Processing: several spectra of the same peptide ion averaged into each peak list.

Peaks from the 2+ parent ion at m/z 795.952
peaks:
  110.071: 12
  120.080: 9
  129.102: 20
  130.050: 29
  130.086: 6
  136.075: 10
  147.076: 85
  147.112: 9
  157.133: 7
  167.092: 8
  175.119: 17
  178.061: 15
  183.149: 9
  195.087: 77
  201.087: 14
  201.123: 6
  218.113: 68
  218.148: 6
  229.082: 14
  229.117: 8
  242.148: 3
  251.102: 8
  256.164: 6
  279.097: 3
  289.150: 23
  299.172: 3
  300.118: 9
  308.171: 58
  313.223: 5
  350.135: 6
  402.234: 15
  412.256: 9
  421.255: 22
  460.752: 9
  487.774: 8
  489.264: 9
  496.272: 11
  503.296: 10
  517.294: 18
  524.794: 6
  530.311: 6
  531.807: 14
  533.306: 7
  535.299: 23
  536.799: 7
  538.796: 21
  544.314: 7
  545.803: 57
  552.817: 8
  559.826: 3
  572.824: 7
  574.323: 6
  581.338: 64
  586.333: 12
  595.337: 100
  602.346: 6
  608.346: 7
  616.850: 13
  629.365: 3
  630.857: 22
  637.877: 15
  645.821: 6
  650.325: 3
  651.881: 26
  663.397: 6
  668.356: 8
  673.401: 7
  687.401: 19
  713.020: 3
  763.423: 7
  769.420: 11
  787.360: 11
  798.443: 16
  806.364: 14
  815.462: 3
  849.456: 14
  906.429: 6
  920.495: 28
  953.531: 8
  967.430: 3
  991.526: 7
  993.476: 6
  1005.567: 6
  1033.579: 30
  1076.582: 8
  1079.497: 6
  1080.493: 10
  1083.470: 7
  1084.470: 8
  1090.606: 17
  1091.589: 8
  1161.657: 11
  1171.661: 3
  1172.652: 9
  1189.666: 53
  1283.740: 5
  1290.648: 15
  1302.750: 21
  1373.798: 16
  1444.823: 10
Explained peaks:
imm(H)	110.071
y1-NH3+	130.050
y1+	147.076
a2+	167.092
b2+	195.087
y2-NH3+	201.087
y2+	218.113
internal-AIG	242.148
internal-IAA	256.164
y3+	289.150
b3+	308.171
y4+	402.234
b4+	421.255
b9++	460.752
b10++	517.294
b5+	535.299
b11-H2O++	536.799
b11++	545.803
b12-H2O++	586.333
b12++	595.337
b13++	651.881
b6+	663.397
b14++	687.401
b8+	849.456
b9+	920.495
b10+	1033.579
b11+	1090.606
a12+	1161.657
b12-H2O+	1171.661
b12-NH3+	1172.652
b12+	1189.666
y13+	1283.740
b13+	1302.750
b14+	1373.798
b15+	1444.823
Possible identities:
  GHIINKGEAIGVIAAQ: firm
Modifications: none; Explained intensity: 60%; Taxon: Escherichia coli; Stretches of unproven order: G1-H2, G7-E8

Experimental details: Sample species: Escherichia coli. Which fragmentation method? HCD.